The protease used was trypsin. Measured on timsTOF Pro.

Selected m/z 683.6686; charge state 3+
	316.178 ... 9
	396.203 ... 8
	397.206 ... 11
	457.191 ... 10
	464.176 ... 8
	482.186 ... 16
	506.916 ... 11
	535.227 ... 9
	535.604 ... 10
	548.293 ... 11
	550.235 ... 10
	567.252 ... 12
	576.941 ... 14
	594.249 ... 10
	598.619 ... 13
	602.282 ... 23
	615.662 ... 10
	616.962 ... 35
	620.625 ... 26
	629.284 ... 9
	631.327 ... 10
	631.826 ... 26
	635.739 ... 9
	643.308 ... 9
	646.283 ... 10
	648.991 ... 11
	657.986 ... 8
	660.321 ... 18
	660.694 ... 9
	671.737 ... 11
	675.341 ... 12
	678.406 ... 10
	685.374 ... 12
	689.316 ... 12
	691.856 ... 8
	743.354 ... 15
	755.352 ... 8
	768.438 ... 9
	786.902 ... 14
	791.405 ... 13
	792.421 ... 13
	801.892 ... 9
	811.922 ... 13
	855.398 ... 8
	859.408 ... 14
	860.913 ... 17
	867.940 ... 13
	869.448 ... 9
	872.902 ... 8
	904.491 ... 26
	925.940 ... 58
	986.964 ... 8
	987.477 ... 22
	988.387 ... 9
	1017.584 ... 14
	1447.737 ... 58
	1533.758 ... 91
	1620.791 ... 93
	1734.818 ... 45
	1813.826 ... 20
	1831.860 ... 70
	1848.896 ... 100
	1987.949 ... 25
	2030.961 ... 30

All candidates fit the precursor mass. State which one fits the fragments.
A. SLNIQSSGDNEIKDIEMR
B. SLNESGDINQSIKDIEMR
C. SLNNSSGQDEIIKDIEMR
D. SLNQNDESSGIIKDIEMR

C fits best.

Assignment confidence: 99%
Annotated peaks: 396.203 = y6^2+; 548.293 = y4; 616.962 = y16^3+; 631.327 = y10^2+; 646.283 = y5-NH3; 791.405 = y6; 801.892 = y14-H2O^2+; 859.408 = y15-NH3^2+; 904.491 = y7; 1017.584 = y8; 1533.758 = y13; 1620.791 = y14; 1734.818 = y15; 1831.860 = y16-NH3; 1848.896 = y16